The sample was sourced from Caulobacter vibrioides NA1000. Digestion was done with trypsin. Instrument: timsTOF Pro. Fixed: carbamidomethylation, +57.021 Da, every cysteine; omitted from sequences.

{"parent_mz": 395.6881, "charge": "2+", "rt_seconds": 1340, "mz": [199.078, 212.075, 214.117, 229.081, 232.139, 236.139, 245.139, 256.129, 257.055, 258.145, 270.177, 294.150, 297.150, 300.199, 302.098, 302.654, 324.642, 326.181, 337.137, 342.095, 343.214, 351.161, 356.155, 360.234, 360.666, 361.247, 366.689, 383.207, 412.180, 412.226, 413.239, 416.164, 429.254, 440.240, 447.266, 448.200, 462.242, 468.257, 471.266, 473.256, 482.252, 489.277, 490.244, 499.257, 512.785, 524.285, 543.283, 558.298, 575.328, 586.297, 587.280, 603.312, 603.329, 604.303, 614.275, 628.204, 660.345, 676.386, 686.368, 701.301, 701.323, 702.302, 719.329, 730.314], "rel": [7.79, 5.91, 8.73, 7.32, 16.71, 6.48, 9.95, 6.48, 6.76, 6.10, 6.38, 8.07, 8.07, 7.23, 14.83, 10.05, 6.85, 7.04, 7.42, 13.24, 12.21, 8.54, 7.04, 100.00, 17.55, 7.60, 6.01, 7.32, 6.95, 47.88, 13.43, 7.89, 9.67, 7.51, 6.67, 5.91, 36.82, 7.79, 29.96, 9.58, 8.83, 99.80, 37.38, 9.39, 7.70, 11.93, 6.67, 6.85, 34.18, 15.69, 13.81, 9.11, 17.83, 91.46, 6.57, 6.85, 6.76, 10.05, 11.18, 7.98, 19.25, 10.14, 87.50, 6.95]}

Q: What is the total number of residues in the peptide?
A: Number of residues: 7.

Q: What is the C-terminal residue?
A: Arginine (R).

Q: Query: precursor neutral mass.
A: Multiplying (m/z − 1.00728) by 2 gives a neutral mass of 789.362 Da.

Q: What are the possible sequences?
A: ADDEKGR
Certainty: confident, 99%

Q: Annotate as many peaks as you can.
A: y3 (360.234), y4 (489.277), y5 (604.303), y6 (719.329), y4-H2O (471.266), y6-H2O (701.323), y2 (232.139), y5-H2O (586.297), b3 (302.098), y5-NH3 (587.280), y6-NH3 (702.302), y5^2+ (302.654), y4^2+ (245.139), y6-H2O^2+ (351.161), y4-H2O^2+ (236.139), EK internal (258.145)